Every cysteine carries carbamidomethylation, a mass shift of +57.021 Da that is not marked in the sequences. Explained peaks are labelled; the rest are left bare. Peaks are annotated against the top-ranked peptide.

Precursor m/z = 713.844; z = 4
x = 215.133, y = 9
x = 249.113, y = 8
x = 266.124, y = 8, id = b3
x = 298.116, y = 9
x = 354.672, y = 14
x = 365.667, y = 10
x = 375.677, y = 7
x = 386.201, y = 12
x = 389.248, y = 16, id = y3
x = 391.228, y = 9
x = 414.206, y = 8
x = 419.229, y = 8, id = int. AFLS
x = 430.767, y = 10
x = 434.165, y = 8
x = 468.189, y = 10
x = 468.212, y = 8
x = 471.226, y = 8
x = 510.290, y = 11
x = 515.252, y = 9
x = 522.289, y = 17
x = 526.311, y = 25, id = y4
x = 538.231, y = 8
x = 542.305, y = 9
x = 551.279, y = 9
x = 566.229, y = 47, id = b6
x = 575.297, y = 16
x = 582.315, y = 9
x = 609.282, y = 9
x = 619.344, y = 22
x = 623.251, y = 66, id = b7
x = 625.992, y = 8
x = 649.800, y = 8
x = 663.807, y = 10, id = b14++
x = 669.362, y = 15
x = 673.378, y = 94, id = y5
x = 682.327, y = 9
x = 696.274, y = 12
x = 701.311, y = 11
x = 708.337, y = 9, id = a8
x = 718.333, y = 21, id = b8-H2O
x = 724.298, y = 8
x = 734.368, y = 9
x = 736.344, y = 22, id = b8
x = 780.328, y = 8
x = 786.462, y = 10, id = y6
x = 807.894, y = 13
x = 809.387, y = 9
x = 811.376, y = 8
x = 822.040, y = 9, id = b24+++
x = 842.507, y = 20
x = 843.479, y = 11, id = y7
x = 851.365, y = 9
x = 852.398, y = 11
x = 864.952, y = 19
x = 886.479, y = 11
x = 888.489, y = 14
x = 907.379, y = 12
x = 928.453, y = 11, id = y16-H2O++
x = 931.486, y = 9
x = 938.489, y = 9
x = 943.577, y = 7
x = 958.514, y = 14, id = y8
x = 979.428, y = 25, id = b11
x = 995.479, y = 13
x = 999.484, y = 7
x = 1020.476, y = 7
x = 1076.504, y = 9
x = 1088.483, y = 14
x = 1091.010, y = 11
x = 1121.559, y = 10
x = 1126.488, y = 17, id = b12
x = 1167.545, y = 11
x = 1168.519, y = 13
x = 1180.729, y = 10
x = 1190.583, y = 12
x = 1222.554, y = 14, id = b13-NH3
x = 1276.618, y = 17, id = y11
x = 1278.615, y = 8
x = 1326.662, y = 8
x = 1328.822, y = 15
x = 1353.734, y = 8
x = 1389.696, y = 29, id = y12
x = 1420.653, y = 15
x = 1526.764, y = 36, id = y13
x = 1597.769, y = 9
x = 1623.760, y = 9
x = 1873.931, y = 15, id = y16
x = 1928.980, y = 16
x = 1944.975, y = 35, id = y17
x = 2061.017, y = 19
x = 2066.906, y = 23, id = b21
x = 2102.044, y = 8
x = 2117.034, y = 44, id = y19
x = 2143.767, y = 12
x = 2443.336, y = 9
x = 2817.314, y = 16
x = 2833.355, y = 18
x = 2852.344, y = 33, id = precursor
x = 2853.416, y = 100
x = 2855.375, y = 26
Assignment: GAHN[Deamidated]GQGLGN[Deamidated]AFLSHISACDGIFHLTR
ID confidence: probable
Other possibilities: GAHNGQ[Deamidated]GLGN[Deamidated]AFLSHISACDGIFHLTR - unlikely
Modifications: deamidation on N4 and deamidation on N10 | Chemical formula: C123H186N38O39S | Calculated mass: 2851.3460 Da | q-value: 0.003 | Order not shown by the fragments: G1-H3, N4-Q6, G9-N10, L13-S14, S17-C19, L25-R27

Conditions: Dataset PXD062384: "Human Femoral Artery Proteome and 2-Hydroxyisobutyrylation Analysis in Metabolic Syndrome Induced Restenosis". Species sampled: Homo sapiens. Protease used: trypsin. Mass spectrometer used: timsTOF Pro. Processing: isotope clusters collapsed and converted to charge 1; other peaks left as measured.